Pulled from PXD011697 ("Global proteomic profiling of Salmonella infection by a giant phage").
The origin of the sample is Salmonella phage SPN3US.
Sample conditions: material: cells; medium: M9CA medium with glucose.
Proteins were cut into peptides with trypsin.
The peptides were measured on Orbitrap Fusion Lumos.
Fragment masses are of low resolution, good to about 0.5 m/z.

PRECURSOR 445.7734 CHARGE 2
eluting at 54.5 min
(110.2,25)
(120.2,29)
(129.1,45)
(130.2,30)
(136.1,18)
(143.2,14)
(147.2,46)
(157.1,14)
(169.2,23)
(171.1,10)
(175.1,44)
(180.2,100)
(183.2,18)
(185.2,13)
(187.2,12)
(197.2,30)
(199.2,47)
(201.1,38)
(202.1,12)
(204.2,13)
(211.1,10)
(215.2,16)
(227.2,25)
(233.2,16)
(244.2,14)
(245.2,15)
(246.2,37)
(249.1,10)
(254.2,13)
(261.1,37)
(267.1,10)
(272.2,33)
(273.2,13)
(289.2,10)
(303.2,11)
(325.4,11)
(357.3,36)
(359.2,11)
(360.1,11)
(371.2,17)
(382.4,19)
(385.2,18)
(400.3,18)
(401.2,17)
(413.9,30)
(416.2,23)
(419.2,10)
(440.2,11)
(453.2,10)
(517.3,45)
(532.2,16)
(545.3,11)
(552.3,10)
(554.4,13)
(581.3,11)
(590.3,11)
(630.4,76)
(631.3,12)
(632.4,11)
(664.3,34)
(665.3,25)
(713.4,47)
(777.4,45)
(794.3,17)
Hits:
1) IM(ox)ITGLVK (prob. 99%)
Modified residues: oxidation on M2; Molecular formula: C40H75N9O11S; Calculated monoisotopic mass: 889.5307 Da; Error: +1.8 ppm; Matched intensity: 27%; Backbone bonds with an ion: 7 of 7; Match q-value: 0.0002; Measured neutral mass: 889.532 Da
Fragment annotation: 129.1 y1-H2O, 147.2 y1, 246.2 y2, 261.1 b2, 359.2 y3, 416.2 y4, 517.3 y5, 532.2 b5, 630.4 y6, 631.3 y6 isotope, 777.4 y7